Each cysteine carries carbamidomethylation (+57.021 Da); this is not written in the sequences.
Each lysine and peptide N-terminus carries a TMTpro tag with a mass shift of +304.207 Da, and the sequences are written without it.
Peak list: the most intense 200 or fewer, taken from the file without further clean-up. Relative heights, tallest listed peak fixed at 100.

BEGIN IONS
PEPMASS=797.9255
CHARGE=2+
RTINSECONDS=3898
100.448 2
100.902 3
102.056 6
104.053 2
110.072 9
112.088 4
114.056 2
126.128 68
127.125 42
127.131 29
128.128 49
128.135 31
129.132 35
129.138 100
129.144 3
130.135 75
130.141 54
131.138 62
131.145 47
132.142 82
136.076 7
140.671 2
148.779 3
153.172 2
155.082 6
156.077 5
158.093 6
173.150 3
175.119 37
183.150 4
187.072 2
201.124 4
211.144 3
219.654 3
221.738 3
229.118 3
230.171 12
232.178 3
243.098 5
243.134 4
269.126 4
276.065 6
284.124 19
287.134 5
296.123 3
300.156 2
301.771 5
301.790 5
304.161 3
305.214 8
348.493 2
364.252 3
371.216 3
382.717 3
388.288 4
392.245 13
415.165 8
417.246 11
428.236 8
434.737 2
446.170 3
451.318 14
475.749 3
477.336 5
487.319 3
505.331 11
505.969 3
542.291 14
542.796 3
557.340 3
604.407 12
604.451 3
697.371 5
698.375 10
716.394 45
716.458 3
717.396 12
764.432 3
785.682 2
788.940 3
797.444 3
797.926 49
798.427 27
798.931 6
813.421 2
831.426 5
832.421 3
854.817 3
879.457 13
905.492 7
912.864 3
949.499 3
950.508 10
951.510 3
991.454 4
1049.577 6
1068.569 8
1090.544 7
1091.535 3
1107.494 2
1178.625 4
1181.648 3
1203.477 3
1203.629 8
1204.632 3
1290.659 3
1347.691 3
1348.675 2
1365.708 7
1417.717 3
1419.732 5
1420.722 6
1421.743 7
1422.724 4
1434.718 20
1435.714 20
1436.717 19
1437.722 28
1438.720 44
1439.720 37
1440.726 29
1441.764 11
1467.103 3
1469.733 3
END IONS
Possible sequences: {"SIVCDAVEIER": "99%"}
Elemental formula: C61[13C]7H116N16[15N]2O23S | Calculated mass: 1593.8357 Da | Error: +0.5 ppm | Bonds covered: 10 of 10 | Neutral mass: 1593.836 Da
Annotation: 175.12 y1 | 304.16 y2 | 417.25 y3 | 716.39 y6 | 831.43 y7 | 991.45 y8 | 392.25 b1 | 505.33 b2 | 604.41 b3 | 764.43 b4 | 879.46 b5 | 950.51 b6 | 1049.58 b7 | 1178.63 b8 | 1420.72 b10 | 158.09 y1-NH3 | 287.13 y2-NH3 | 698.38 y6-H2O | 813.42 y7-H2O | 487.32 b2-H2O | 364.25 a1 | 477.34 a2 | 797.93 prec^2 | 300.16 internal-AVE | 446.17 internal-VCDA | 102.06 imm(E) | 112.09 imm(R-NH3) | 305.21 intact tag | 126.13 reporter | 127.13 reporter | 127.13 reporter | 128.13 reporter | 128.14 reporter | 129.13 reporter | 129.14 reporter | 129.14 reporter | 130.14 reporter | 130.14 reporter | 131.14 reporter | 131.15 reporter | 132.14 reporter | 717.40 y6 iso1 | 798.43 prec^2 iso1 | 798.93 prec^2 iso2 | 951.51 b6 iso1

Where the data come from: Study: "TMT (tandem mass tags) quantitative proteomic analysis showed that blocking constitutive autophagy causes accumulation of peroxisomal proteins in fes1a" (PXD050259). The sample originates from Arabidopsis thaliana. Digestion protease: trypsin. Tandem mass spectra were obtained on Q Exactive HF by means of HCD fragmentation.